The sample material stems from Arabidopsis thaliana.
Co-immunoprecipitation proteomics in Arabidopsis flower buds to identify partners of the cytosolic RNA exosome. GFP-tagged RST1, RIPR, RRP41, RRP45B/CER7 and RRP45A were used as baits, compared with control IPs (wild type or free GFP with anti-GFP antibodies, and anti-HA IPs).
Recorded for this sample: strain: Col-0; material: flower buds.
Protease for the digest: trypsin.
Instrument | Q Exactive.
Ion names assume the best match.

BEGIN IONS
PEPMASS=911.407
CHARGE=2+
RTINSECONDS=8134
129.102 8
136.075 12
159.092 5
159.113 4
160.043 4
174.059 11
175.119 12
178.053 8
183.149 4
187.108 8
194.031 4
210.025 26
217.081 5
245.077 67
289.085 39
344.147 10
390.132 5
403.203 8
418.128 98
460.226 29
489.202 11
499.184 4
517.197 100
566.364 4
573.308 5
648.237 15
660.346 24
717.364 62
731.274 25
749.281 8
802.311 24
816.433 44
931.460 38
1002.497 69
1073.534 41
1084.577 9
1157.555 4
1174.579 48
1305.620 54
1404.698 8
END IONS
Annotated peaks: 517.197 = b4, 418.128 = b3, 1002.497 = y11, 245.077 = internal DE, 717.364 = y8, 1305.620 = y14, 1174.579 = y13, 816.433 = y9, 1073.534 = y12, 289.085 = b2, 931.460 = y10, 460.226 = y5, 731.274 = b6-H2O, 802.311 = b7-H2O, 660.346 = y7, 648.237 = b5, 175.119 = y1, 489.202 = a4, 174.059 = b1, 344.147 = internal DEV, 749.281 = b6, 403.203 = y4, 1404.698 = y15, 573.308 = y6, 390.132 = a3, 217.081 = internal DE-CO, 499.184 = b4-H2O, 1157.555 = y13-NH3
Rank 1: [+42.0106]-MDEVMTAADVGSLGGGNR
P(correct): 99%
Elemental formula: C72H120N22O29S2 | Monoisotopic mass: 1820.8033 Da | Matched intensity: 90% | Neutral mass: 1820.799 Da | Stretches of unproven order: G15-N17